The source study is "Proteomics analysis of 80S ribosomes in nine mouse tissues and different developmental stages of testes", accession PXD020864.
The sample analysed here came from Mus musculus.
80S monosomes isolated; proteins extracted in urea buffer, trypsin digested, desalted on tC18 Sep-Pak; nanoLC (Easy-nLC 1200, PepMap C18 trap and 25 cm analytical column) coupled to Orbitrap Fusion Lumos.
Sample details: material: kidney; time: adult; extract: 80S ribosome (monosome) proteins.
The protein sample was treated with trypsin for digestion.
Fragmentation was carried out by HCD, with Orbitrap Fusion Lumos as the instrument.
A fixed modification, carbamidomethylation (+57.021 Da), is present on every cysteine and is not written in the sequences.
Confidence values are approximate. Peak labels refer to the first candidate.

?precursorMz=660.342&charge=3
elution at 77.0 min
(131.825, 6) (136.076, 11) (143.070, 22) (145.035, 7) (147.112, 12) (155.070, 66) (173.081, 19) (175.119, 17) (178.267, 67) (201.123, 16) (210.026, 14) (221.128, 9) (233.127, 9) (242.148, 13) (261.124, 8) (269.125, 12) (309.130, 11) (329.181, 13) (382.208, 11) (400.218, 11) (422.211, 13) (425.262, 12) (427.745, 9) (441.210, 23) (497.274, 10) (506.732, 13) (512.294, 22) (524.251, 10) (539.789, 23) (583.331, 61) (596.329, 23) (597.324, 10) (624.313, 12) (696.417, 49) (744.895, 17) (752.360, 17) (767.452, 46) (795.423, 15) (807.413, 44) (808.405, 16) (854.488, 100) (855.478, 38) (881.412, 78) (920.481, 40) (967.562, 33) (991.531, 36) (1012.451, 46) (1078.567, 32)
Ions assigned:
- y1 +R, 175.119
- y3 +HI, 425.262
- y4 +S, 512.294
- y5 +A, 583.331
- y6 +L, 696.417
- y7 +A, 767.452
- y8 +S, 854.488
- y8^2, 427.745
- y9 +L, 967.562
- b3 +[Carbamyl]-GAH, 309.130
- b3^2, 155.070
- b4 +L, 422.211
- b6 +TT, 624.313
- b7 +Q, 752.360
- b8 +E, 881.412
- b8^2, 441.210
- b9 +M, 1012.451
- b9^2, 506.732
- int. LS, 201.123
Peptide: [Carbamyl]-GAHLTTQEMLSALASHIR
How sure: favoured
Other candidates: none
Precursor neutral mass: 1978.004 Da